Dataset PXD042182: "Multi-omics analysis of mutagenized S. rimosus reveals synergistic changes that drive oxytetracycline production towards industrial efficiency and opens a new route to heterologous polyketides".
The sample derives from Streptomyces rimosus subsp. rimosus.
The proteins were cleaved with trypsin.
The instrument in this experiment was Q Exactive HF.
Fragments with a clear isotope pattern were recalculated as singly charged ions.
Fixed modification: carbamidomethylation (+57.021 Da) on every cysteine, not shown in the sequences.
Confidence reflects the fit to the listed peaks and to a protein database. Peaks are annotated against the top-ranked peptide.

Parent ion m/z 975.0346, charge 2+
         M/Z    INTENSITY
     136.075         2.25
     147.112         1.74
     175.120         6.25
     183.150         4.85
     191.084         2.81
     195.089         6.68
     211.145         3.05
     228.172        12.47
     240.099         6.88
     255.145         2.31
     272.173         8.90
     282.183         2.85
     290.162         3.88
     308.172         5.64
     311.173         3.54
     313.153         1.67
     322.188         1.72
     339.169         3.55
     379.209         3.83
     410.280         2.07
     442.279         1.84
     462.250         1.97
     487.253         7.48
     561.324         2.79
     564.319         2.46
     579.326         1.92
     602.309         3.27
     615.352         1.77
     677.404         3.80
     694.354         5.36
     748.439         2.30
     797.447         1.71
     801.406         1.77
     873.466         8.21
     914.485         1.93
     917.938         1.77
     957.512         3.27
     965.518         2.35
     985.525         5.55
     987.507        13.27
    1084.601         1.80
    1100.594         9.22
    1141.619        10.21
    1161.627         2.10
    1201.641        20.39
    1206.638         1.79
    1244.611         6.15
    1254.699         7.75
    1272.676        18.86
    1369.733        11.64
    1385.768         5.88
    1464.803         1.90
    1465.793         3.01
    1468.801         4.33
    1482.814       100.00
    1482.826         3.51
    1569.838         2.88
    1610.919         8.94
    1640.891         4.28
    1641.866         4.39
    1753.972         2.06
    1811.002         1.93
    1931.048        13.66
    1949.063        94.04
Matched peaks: y1 +R 175.120, y2 +P 272.173, y4 +AV 442.279, y5 +C 602.309, y8 +GTL 873.466, y9 +N 987.507, y10 +L 1100.594, y11 +T 1201.641, y12 +A 1272.676, y13 +L 1385.768, y14 +P 1482.814, y15 +K 1610.919, b2 +[Gln->pyro-Glu]-QQ 240.099, b3 +V 339.169, b5 +KP 564.319, b6 +L 677.404, b7 +A 748.439, y2-NH3 255.145, y14-H2O 1464.803, y14-NH3 1465.793, y15-NH3^2 797.447, a3 311.173, prec 1949.063, internal-PL-CO 183.150, internal-PL 211.145, internal-VK 228.172, internal-PLA 282.183, internal-KPLA 410.280
Match: [Gln->pyro-Glu]-QQVKPLATLNGTLCAVPR, 0.99
Error: -0.9 ppm | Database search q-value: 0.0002 | Protein: Serine--tRNA ligase (serS, A0ABY3Z2B6) | Location: 362-379 | Observed mass: 1948.055 Da